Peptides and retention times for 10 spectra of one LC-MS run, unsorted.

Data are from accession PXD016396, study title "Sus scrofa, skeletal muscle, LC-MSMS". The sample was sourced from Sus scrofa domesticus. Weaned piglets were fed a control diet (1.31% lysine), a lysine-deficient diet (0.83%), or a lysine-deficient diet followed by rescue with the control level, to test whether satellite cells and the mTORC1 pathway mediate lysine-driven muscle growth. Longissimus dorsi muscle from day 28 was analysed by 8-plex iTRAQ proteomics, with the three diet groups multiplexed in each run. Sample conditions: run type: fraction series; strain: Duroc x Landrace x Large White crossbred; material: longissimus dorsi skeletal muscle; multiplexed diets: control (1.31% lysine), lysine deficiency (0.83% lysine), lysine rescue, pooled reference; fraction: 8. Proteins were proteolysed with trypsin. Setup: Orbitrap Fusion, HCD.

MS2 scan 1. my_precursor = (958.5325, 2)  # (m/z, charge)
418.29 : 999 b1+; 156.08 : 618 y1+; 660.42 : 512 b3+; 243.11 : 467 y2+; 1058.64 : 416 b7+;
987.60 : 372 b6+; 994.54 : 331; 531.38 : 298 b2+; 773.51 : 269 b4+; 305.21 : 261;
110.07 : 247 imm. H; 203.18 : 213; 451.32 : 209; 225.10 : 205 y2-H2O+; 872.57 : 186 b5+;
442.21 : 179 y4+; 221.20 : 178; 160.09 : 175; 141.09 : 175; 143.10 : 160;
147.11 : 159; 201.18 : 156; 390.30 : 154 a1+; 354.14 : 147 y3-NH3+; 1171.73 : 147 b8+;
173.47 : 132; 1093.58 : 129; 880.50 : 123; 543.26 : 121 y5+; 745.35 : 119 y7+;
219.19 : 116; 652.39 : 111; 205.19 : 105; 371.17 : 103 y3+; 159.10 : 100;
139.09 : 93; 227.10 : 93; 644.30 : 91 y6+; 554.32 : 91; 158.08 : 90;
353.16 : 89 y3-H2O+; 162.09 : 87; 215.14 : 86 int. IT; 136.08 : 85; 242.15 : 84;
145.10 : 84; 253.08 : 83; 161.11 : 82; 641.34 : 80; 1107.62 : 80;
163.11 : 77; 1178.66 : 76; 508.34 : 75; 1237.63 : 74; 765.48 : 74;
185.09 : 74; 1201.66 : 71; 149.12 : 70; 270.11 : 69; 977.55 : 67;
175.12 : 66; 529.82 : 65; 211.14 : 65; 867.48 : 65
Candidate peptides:
1) (itraq8)-IIEIVDAITTTAQSH, 99%
Elution time: 67.7 minutes

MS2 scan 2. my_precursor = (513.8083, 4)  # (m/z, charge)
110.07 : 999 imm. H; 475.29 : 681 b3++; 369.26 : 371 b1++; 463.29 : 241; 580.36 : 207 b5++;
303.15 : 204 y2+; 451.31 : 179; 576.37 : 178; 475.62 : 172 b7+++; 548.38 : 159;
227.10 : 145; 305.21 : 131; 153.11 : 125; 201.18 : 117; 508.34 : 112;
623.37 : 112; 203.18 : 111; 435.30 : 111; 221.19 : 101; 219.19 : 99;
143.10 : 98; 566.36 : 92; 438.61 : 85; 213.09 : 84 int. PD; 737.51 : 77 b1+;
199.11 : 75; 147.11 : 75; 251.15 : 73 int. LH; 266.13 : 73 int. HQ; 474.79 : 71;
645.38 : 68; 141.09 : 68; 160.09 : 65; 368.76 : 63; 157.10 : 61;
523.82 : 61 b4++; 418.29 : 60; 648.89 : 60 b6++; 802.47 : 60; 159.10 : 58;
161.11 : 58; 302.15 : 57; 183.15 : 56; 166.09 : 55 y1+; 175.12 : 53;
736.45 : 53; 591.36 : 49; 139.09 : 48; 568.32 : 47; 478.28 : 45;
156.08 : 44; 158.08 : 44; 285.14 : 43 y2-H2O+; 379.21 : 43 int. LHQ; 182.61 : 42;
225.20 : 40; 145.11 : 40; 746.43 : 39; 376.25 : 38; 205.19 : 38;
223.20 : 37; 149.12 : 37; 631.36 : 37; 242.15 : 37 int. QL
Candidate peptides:
1) (itraq8)-K(itraq8)PDPLHQLVLHF, 99%
Elution time: 56.6 minutes

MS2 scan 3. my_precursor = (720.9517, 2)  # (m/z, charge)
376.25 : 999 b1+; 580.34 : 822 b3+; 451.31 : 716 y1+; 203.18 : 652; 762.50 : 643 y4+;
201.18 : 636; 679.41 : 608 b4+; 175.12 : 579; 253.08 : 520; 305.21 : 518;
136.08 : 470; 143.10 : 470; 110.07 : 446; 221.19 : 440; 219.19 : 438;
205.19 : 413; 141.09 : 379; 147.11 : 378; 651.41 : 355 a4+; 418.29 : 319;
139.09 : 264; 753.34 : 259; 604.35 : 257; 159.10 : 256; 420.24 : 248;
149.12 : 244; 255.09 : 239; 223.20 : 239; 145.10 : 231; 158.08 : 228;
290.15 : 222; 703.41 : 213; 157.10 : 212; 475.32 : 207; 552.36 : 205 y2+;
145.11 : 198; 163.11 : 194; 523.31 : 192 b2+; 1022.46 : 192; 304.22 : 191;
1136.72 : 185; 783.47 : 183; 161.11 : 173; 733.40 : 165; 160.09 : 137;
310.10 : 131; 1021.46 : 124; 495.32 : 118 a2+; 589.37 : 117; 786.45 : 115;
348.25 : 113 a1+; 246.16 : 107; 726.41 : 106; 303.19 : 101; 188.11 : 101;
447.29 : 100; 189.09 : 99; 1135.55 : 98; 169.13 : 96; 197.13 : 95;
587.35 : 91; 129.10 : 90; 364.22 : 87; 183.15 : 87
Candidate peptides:
1) (itraq8)-AFGVPLTK(itraq8), 98%
Elution time: 48.7 minutes

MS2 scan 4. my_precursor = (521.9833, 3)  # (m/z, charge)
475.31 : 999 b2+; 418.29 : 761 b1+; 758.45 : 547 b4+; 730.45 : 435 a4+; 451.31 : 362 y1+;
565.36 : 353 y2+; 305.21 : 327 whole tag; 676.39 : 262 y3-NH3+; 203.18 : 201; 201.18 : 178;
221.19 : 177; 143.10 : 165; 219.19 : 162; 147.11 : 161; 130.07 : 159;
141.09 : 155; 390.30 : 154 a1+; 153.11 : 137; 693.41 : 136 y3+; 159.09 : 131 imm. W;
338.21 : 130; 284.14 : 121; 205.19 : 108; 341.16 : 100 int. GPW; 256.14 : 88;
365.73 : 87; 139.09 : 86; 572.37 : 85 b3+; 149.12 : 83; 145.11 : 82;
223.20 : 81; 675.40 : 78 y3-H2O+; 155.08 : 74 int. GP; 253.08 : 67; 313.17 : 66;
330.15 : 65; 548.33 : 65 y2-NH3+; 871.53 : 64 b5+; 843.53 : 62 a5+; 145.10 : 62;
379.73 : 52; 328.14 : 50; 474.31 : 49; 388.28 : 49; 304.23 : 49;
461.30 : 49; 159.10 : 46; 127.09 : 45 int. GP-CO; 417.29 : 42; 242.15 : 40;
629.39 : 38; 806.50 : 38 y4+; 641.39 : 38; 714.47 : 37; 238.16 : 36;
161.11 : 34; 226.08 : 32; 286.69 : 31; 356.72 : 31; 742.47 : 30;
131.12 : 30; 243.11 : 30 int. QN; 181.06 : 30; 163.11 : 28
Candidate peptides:
1) (itraq8)-IGPWIQNK(itraq8), 99%
Elution time: 50.5 minutes

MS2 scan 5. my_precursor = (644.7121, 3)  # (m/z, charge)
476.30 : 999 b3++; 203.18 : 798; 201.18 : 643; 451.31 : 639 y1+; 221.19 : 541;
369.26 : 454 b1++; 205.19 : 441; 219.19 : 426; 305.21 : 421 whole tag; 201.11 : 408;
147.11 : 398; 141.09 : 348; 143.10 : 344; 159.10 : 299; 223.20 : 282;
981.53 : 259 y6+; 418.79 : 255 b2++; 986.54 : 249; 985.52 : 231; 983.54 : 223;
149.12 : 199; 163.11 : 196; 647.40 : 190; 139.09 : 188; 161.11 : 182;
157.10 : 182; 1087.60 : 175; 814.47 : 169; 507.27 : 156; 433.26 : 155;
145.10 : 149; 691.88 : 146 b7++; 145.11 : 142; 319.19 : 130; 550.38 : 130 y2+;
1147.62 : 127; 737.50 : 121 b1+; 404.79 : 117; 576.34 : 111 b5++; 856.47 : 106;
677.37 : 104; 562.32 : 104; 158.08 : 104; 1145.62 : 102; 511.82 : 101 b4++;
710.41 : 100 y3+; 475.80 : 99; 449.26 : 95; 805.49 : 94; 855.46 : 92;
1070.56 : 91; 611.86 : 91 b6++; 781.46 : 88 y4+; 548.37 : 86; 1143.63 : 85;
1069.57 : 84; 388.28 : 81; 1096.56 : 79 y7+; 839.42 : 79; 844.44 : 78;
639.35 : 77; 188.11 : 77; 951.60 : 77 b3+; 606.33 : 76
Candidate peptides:
1) (itraq8)-K(itraq8)VN(deam)AEAC(cam)VK(itraq8), 99%
Elution time: 26.2 minutes

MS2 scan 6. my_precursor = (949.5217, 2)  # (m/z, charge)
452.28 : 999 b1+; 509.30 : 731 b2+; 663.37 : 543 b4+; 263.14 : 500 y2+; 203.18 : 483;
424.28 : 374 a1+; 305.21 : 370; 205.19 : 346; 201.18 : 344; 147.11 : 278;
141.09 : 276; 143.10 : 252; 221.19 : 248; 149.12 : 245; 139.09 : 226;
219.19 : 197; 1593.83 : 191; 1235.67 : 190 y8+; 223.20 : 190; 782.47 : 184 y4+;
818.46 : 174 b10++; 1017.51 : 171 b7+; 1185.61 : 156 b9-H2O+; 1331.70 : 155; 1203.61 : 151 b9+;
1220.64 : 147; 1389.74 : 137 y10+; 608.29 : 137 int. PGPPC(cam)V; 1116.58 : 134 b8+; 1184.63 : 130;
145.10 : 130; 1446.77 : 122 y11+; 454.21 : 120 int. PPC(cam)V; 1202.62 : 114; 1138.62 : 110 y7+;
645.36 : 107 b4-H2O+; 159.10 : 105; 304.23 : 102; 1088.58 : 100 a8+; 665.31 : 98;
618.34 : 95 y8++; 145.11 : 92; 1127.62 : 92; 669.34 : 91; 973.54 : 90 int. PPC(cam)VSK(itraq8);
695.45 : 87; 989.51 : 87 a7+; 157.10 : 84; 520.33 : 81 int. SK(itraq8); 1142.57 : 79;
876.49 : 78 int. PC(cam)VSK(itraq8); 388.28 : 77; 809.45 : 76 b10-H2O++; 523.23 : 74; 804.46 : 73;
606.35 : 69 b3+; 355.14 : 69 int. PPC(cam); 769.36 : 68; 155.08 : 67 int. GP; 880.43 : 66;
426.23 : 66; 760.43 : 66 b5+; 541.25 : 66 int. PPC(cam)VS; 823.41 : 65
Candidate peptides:
1) (itraq8)-FGPGPPC(cam)VSK(itraq8)PF, 99%
Elution time: 54.8 minutes

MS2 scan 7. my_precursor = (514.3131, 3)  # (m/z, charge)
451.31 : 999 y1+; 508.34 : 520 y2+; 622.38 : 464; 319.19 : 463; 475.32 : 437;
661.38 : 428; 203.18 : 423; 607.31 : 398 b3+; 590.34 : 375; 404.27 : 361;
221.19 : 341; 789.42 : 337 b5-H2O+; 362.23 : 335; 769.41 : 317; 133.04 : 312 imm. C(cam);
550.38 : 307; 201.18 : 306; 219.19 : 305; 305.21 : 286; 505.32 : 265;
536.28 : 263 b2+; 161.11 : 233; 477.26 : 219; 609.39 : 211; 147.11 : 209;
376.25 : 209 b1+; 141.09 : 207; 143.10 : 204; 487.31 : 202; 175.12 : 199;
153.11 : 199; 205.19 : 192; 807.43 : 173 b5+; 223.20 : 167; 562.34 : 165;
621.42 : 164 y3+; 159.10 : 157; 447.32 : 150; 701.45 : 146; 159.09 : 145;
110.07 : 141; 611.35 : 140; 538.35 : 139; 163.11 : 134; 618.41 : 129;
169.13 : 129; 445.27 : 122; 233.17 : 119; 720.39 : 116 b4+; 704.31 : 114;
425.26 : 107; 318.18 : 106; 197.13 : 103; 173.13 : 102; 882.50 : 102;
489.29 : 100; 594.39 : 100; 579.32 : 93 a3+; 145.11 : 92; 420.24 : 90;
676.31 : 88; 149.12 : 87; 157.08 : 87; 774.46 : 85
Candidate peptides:
1) (itraq8)-AC(cam)AISILGK(itraq8), 99%
Elution time: 51.7 minutes

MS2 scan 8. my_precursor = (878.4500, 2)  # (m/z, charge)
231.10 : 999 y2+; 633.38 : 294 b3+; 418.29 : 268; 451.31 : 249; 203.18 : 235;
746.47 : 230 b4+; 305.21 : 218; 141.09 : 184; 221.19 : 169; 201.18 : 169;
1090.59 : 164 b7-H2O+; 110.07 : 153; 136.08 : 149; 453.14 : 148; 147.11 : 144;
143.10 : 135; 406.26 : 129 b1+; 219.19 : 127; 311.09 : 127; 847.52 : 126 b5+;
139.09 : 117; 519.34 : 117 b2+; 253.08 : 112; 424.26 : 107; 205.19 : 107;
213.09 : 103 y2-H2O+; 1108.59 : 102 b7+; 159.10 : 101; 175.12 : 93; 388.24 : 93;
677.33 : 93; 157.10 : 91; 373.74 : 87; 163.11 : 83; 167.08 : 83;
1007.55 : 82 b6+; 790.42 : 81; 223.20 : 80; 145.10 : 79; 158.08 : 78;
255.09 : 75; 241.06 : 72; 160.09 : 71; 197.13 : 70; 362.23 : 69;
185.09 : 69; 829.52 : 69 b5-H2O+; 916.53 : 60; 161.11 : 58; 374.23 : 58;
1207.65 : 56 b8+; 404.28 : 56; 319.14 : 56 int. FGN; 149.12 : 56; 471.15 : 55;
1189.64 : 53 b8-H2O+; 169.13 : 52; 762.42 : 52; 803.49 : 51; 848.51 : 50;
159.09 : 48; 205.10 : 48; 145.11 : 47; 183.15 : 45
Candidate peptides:
1) (itraq8)-TLNLTC(cam)TVFGNPD, 99%
Elution time: 65.1 minutes

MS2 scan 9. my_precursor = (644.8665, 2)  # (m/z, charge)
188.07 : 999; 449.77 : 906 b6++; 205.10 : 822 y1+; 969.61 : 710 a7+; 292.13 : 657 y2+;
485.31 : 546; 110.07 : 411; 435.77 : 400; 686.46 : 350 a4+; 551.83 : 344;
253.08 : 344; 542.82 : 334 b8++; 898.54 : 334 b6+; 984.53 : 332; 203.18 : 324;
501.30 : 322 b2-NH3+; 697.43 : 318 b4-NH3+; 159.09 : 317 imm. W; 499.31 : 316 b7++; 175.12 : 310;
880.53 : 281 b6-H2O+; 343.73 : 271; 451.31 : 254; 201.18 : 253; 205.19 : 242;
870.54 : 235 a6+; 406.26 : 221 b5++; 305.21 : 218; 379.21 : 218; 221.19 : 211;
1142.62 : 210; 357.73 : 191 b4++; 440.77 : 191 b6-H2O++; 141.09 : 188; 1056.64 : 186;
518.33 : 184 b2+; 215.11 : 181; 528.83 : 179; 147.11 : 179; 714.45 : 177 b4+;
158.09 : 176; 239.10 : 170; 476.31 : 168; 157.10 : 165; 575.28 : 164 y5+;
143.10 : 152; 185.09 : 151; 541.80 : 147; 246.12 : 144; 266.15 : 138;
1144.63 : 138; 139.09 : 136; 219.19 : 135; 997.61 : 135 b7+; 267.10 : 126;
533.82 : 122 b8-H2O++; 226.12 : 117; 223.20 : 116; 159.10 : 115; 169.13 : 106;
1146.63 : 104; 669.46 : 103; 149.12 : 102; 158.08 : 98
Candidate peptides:
1) (itraq8)-GRPVPSVSW, 99%
Elution time: 44.3 minutes

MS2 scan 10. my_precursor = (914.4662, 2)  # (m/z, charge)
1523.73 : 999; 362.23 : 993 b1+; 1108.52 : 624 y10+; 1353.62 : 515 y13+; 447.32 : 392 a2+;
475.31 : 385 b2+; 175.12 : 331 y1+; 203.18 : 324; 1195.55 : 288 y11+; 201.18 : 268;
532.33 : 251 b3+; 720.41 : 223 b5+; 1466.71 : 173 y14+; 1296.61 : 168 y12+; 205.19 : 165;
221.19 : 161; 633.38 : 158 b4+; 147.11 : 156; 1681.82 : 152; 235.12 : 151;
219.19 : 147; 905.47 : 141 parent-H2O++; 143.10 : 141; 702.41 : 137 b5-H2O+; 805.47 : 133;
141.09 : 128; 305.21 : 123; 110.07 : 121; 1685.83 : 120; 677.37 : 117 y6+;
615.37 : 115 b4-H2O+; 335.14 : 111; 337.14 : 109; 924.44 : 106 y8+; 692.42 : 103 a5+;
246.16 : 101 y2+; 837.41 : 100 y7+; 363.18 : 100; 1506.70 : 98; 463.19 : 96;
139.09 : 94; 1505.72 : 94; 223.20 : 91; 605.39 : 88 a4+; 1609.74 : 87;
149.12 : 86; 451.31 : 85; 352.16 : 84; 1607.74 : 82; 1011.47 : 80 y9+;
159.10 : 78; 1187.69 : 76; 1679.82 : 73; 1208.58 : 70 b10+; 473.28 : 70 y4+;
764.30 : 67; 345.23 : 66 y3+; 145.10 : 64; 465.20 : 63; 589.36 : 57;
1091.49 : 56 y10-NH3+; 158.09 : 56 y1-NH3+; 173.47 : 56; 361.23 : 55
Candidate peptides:
1) (itraq8)-GLGTSPSSC(cam)GFQVAR, 99%
Elution time: 41.3 minutes